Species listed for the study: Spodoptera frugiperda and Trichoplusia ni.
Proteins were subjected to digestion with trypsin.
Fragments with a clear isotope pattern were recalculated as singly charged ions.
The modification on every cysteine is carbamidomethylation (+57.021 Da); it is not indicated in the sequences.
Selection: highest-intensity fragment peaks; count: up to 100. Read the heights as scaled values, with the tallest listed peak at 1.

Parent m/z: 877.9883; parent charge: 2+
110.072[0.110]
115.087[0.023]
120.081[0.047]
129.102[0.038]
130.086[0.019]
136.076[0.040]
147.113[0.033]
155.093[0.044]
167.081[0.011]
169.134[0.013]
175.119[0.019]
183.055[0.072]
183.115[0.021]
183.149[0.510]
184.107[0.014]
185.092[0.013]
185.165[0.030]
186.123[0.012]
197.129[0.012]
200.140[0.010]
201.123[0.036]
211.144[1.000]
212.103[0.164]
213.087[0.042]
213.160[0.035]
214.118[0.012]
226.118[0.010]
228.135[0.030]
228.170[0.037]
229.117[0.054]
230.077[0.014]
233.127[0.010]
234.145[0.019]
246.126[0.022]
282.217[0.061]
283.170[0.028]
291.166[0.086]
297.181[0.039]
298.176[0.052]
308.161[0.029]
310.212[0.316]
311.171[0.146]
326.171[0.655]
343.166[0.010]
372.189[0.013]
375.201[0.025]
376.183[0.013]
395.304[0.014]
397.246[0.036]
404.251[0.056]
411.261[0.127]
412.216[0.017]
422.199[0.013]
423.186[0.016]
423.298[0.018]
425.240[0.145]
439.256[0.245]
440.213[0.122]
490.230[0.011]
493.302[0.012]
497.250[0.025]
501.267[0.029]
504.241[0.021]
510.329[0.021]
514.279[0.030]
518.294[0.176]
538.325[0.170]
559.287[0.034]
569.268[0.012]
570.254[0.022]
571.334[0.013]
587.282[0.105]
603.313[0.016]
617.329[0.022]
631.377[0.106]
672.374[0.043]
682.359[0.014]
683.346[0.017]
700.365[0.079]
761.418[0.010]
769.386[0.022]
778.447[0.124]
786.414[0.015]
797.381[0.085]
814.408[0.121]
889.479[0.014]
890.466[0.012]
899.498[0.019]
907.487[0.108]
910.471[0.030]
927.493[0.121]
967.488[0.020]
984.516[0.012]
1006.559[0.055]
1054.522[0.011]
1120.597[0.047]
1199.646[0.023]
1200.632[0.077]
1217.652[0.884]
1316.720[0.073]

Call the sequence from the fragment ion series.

The 2+ precursor at m/z 877.9883 corresponds to a neutral mass of 1753.962 Da.

y-ion ladder, read starting at the C-terminus, from H2O plus a proton (19.018):
y1 147.113: +128.095 = K
y2 234.145: +87.032 = S
y3 291.166: +57.021 = G
y4 404.251: +113.085 = L/I
y5 518.294: +114.043 = N
y6 631.377: +113.083 = L/I
y7 778.447: +147.070 = F
y8 907.487: +129.040 = E
y9 1006.559: +99.072 = V
y10 1120.597: +114.038 = N
y11 1217.652: +97.055 = P
y12 1316.720: +99.068 = V
Step from the last y ion to MH+: 438.25 = an unresolved gap

The b ladder begins at 1.007 (a proton) and is read from the N-terminus:
b2 229.117: +228.110 = possibly D + L/I, or E + V, or M + P
b3 326.171: +97.054 = P
b4 439.256: +113.085 = L/I
b5 538.325: +99.069 = V

Sequence with mass gaps: [228.110]PLVPNVEFLNLGSK. Leu and Ile weigh the same, so both are written L.

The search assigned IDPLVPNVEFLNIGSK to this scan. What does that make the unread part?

The gap of 228.110 is ID, calculated 228.111.
The peptide's calculated mass is 1753.961 Da.

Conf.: 99%
Annotation: 120.081: imm(F), 129.102: y1-H2O, 130.086: y1-NH3, 147.113: y1, 169.134: internal VP-CO, 183.149: internal PL-CO, 184.107: internal PN-CO, 185.092: internal DP-CO, 185.165: internal LV-CO, 186.123: internal NV-CO, 197.129: internal VP, 200.140: internal LN-CO, 201.123: a2, 211.144: internal PL, 212.103: internal PN, 213.087: internal DP, 213.160: internal LV, 214.118: internal NV, 228.135: internal LN, 229.117: b2, 234.145: y2, 291.166: y3, 298.176: a3, 308.161: b3-H2O, 310.212: internal PLV, 311.171: internal VPN, 326.171: b3, 372.189: internal NIGS, 375.201: internal FLN, 404.251: y4, 411.261: a4, 425.240: internal DPLV, 439.256: b4, 440.213: internal PNVE, 490.230: internal NVEF, 501.267: y5-NH3, 504.241: internal EFLN, 510.329: a5, 518.294: y5, 538.325: b5, 587.282: internal PNVEF, 631.377: y6, 700.365: internal PNVEFL, 761.418: y7-NH3, 778.447: y7, 889.479: y8-H2O, 890.466: y8-NH3, 907.487: y8, 1006.559: y9, 1120.597: y10, 1199.646: y11-H2O, 1200.632: y11-NH3, 1217.652: y11, 1316.720: y12